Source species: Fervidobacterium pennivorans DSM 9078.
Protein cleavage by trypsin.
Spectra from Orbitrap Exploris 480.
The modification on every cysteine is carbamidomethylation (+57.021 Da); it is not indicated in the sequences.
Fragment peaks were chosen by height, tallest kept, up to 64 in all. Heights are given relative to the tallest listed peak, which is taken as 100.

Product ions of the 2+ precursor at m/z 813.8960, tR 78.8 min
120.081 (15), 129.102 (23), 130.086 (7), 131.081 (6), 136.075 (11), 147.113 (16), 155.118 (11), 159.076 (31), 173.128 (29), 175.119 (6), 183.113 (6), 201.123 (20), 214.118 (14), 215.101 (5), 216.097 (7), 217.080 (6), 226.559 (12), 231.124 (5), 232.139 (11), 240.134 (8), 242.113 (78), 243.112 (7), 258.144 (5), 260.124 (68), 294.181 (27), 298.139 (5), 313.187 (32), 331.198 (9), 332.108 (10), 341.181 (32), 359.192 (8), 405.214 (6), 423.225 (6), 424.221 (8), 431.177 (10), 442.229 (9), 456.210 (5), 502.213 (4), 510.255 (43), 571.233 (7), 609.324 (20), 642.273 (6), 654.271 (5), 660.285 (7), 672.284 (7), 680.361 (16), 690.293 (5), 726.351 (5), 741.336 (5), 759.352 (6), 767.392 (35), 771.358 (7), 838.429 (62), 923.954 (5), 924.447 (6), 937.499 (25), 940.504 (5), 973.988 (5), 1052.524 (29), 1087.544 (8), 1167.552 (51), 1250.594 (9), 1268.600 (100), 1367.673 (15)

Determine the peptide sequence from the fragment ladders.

The precursor ion (m/z 813.8960, charge 2+) has a neutral mass of 1625.777 Da.

y ions in order from the C-terminus, measured from water plus a proton (19.018):
y1 147.113: +128.095 = K
y2 294.181: +147.068 = F
y3 423.225: +129.044 = E
y4 510.255: +87.030 = S
y5 609.324: +99.069 = V
y6 680.361: +71.037 = A
y7 767.392: +87.031 = S
y8 838.429: +71.037 = A
y9 937.499: +99.070 = V
y10 1052.524: +115.025 = D
y11 1167.552: +115.028 = D
y12 1268.600: +101.048 = T
y13 1367.673: +99.073 = V
Gap between the last y ion and the whole peptide (MH+): 259.11 = a gap that fits C(+57.02) + V, or M + Q (order open)

b ladder (N-terminus first), start = proton (1.007):
b2 159.076: +158.069 = a gap that fits A + S, or G + T (order open)
b3 260.124: +101.048 = T
b4 359.192: +99.068 = V
b? 690.293: +331.101 = an unresolved gap

Together the steps give <158.069>TVTDDVASAVSEFK, with each open stretch written as its mass.

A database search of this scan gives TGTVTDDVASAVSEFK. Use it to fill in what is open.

- TG: calculated 158.069, observed 158.069
The whole peptide comes to 1625.778 Da, against 1625.777 measured.

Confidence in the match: 0.99
Peak identities:
  147.113 y1
  294.181 y2
  423.225 y3
  510.255 y4
  609.324 y5
  680.361 y6
  767.392 y7
  838.429 y8
  937.499 y9
  1052.524 y10
  1167.552 y11
  1268.600 y12
  1367.673 y13
  159.076 b2
  260.124 b3
  359.192 b4
  690.293 b7
  129.102 y1-H2O
  130.086 y1-NH3
  405.214 y3-H2O
  1250.594 y12-H2O
  726.351 y14-NH3++
  242.113 b3-H2O
  341.181 b4-H2O
  442.229 b5-H2O
  672.284 b7-H2O
  771.358 b8-H2O
  131.081 a2
  331.198 a4
  173.128 TV-CO internal
  183.113 TV-H2O internal
  201.123 TV internal
  215.101 DV internal
  217.080 TD internal
  240.134 GTV-H2O internal
  258.144 GTV internal
  332.108 TDD internal
  431.177 VTDD internal
  120.081 immonium F